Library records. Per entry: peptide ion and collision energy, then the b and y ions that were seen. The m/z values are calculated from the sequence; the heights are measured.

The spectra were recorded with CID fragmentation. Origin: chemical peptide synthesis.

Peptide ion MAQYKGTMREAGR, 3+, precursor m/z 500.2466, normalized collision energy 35
152.092   0.1 = y3(2+);
175.119   10.8 = y1;
203.085   5.9 = b2;
232.140   0.1 = y2;
294.664   1.4 = y5(2+);
303.178   7.3 = y3;
331.143   9.8 = b3;
340.165   0.3 = b6(2+);
360.185   0.8 = y6(2+);
390.689   1.4 = b7(2+);
410.708   5.9 = y7(2+);
432.220   2.4 = y4;
439.219   34.1 = y8(2+);
494.207   40.6 = b4;
503.267   1.8 = y9(2+);
534.260   2.1 = b9(2+);
584.798   100.0 = y10(2+);
598.781   3.5 = b10(2+);
622.302   1.6 = b5;
634.300   1.9 = b11(2+);
648.828   95.5 = y11(2+);
662.810   1.4 = b12(2+);
679.323   1.0 = b6;
684.346   67.7 = y12(2+);
719.362   0.2 = y6;
780.371   0.7 = b7;
877.431   0.2 = y8;
911.411   0.5 = b8;
1067.512   0.2 = b9

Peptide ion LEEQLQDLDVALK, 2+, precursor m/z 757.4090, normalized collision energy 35
243.134   10.4 = b2;
260.197   7.6 = y2;
331.234   26.0 = y3;
372.177   8.9 = b3;
387.224   3.1 = y7(2+);
430.302   15.9 = y4;
451.253   1.1 = y8(2+);
500.235   16.4 = b4;
507.795   5.8 = y9(2+);
545.329   34.7 = y5;
571.824   2.1 = y10(2+);
613.319   29.9 = b5;
636.346   25.1 = y11(2+);
658.413   23.1 = y6;
700.867   3.2 = y12(2+);
741.378   18.3 = b6;
773.440   70.7 = y7;
856.405   9.7 = b7;
901.499   100.0 = y8;
969.489   10.4 = b8;
1014.583   59.4 = y9;
1084.516   10.8 = b9;
1142.642   20.9 = y10;
1183.584   16.6 = b10;
1254.621   13.2 = b11;
1271.684   20.0 = y11;
1367.705   10.7 = b12;
1400.727   0.5 = y12

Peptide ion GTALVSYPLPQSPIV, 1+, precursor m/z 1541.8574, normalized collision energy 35
442.266   0.1 = b5;
529.298   0.7 = b6;
543.314   0.1 = y5;
640.366   62.3 = y6;
692.361   2.2 = b7;
753.451   2.2 = y7;
789.414   0.7 = b8;
850.503   100.0 = y8;
902.498   7.3 = b9;
999.551   0.5 = b10;
1013.567   29.0 = y9;
1100.599   22.7 = y10;
1127.609   6.9 = b11;
1199.667   4.6 = y11;
1214.642   23.3 = b12;
1311.694   1.2 = b13;
1312.751   3.6 = y12;
1383.788   1.4 = y13;
1424.778   18.2 = b14;
1484.836   0.1 = y14

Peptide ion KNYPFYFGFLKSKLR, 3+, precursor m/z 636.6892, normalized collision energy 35
243.145   1.2 = b2;
252.134   0.3 = b4(2+);
252.169   0.3 = y4(2+);
288.203   1.7 = y2;
316.216   1.1 = y5(2+);
372.758   1.5 = y6(2+);
406.208   2.3 = b3;
407.200   0.5 = b6(2+);
416.298   1.6 = y3;
446.292   1.2 = y7(2+);
474.803   1.8 = y8(2+);
480.734   0.3 = b7(2+);
503.261   14.3 = b4;
503.330   14.3 = y4;
509.245   0.7 = b8(2+);
548.337   3.9 = y9(2+);
582.779   2.1 = b9(2+);
629.869   2.5 = y10(2+);
631.425   4.3 = y5;
639.321   0.1 = b10(2+);
650.330   0.6 = b5;
703.369   3.1 = b11(2+);
703.403   3.1 = y11(2+);
744.509   4.9 = y6;
746.885   1.0 = b12(2+);
751.930   75.4 = y12(2+);
810.932   1.6 = b13(2+);
813.393   2.2 = b6;
833.461   25.3 = y13(2+);
867.474   2.3 = b14(2+);
890.483   100.0 = y14(2+);
891.577   18.8 = y7;
948.599   4.6 = y8;
960.461   0.9 = b7;
1017.483   1.5 = b8;
1095.667   2.8 = y9;
1164.551   1.5 = b9;
1258.731   1.2 = y10;
1277.635   1.8 = b10;
1405.730   0.6 = b11;
1405.799   0.6 = y11;
1492.762   0.1 = b12;
1502.852   0.9 = y12

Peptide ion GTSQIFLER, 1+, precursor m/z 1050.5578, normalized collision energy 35
304.162   13.0 = y2;
374.167   28.5 = b4;
417.246   36.3 = y3;
487.251   55.4 = b5;
564.314   79.7 = y4;
634.320   60.4 = b6;
677.398   96.7 = y5;
747.404   48.2 = b7;
805.457   68.3 = y6;
876.446   45.7 = b8;
892.489   100.0 = y7;
993.536   10.6 = y8

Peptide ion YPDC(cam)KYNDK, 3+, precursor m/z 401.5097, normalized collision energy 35
147.113   9.1 = y1;
188.595   0.1 = y3(2+);
261.123   3.5 = b2;
262.140   1.2 = y2;
270.127   1.6 = y4(2+);
332.642   1.3 = b5(2+);
334.174   1.2 = y5(2+);
376.150   33.0 = b3;
376.183   33.0 = y3;
414.173   83.3 = b6(2+);
414.189   83.3 = y6(2+);
471.195   0.3 = b7(2+);
471.703   21.1 = y7(2+);
520.229   100.0 = y8(2+);
528.708   11.8 = b8(2+);
536.181   1.0 = b4;
539.246   5.3 = y4;
664.276   1.4 = b5;
667.341   0.4 = y5;
827.339   1.5 = b6;
827.372   1.5 = y6;
942.399   0.2 = y7

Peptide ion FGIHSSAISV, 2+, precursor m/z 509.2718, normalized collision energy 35
205.097   48.9 = b2;
205.118   48.9 = y2;
271.640   0.1 = b5(2+);
315.156   0.1 = b6(2+);
318.181   4.6 = b3;
318.202   4.6 = y3;
389.239   0.5 = y4;
407.216   6.0 = b8(2+);
407.227   6.0 = y8(2+);
435.738   0.1 = y9(2+);
450.732   47.4 = b9(2+);
455.240   5.7 = b4;
542.272   0.9 = b5;
563.304   3.7 = y6;
629.304   0.9 = b6;
700.341   8.8 = b7;
700.362   8.8 = y7;
813.425   100.0 = b8;
813.446   100.0 = y8;
870.468   0.1 = y9;
900.457   16.9 = b9

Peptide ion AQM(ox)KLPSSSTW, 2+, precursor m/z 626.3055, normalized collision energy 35
200.103   7.0 = b2;
205.097   8.8 = y1;
294.662   0.1 = b5(2+);
306.145   9.7 = y2;
343.189   0.2 = b6(2+);
347.138   7.2 = b3;
393.177   2.9 = y3;
430.221   1.3 = b8(2+);
453.240   0.3 = y8(2+);
473.737   1.9 = b9(2+);
475.233   20.1 = b4;
480.209   3.5 = y4;
524.261   23.5 = b10(2+);
526.758   4.4 = y9(2+);
567.241   2.9 = y5;
588.317   85.4 = b5;
590.787   7.2 = y10(2+);
664.294   100.0 = y6;
685.370   4.5 = b6;
772.402   7.5 = b7;
777.378   13.2 = y7;
859.434   10.0 = b8;
905.473   14.8 = y8;
946.466   10.6 = b9;
1047.514   18.1 = b10;
1052.508   32.3 = y9